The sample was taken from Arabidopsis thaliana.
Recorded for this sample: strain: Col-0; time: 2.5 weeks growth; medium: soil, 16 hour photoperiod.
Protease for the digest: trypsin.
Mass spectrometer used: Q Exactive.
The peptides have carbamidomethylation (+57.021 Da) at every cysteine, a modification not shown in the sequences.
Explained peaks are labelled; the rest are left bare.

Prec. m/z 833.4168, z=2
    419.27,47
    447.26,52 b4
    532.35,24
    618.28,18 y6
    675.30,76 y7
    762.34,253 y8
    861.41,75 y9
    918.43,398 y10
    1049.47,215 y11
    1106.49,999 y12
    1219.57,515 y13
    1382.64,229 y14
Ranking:
1. GLLYLGMGVSGGEEGAR [0.99]
Molecular formula: C71H116N20O24S
Mass error: -0.1 ppm
Intensity explained: 98%